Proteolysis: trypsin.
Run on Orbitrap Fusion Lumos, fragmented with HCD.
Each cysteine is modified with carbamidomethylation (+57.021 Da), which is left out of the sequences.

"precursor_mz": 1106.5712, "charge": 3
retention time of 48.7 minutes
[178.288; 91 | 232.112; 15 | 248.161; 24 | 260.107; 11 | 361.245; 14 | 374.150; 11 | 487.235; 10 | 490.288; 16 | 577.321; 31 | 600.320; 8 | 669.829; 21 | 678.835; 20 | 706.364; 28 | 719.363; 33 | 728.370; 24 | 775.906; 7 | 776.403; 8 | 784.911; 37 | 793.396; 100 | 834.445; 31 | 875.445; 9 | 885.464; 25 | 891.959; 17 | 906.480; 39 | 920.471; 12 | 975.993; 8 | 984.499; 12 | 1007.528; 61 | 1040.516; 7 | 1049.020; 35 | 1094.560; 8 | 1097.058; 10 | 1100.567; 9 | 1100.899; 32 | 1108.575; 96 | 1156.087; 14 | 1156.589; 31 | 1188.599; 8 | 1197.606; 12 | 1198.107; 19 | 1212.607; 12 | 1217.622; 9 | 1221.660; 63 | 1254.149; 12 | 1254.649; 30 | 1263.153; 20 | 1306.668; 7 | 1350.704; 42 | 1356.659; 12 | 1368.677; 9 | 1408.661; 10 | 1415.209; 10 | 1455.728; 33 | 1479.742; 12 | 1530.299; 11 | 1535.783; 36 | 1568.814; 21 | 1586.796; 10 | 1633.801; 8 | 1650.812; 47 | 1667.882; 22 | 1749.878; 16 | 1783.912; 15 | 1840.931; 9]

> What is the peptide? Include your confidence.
{"CVNLLERPTEGSVLVDGQELTTLSESELTK": "high"}

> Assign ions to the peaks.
{"232.11": "a2", "248.16": "y2", "260.11": "b2", "361.25": "y3", "374.15": "b3", "487.24": "b4", "490.29": "y4", "577.32": "y5", "600.32": "b5", "669.83": "b12-H2O 2+", "678.84": "b12 2+", "706.36": "y6", "719.36": "b13-H2O 2+", "728.37": "b13 2+", "775.91": "b14-H2O 2+", "776.40": "b14-NH3 2+", "784.91": "b14 2+", "793.40": "y7", "834.45": "b15 2+", "875.45": "y16 2+", "885.46": "b7", "891.96": "b16 2+", "906.48": "y8", "920.47": "b17 2+", "975.99": "b18-NH3 2+", "984.50": "b18 2+", "1007.53": "y9", "1040.52": "b19-NH3 2+", "1049.02": "b19 2+", "1097.06": "b20-NH3 2+", "1100.57": "prec-H2O 3+", "1100.90": "prec-NH3 3+", "1108.58": "y10", "1156.09": "b21 2+", "1156.59": "b21 2+ iso1", "1197.61": "b22-H2O 2+", "1198.11": "b22-NH3 2+", "1212.61": "b10", "1221.66": "y11", "1254.15": "b23-H2O 2+", "1254.65": "b23-NH3 2+", "1263.15": "b23 2+", "1306.67": "b24 2+", "1350.70": "y12", "1356.66": "b12", "1455.73": "b13", "1535.78": "y14", "1568.81": "b14", "1650.81": "y15", "1667.88": "b15", "1749.88": "y16"}

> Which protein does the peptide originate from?
Methionine import ATP-binding protein MetN (metN, P63356), residues 50 to 79.

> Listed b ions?
b2, b3, b4, b5, b7, b10, b12, b13, b14, b15, b16, b17, b18, b19, b21, b23 and b24.

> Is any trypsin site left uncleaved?
Zero.

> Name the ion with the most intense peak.
The peak at m/z 793.396 comes from y7, that is, the last 7 residues (SESELTK), charge 1+.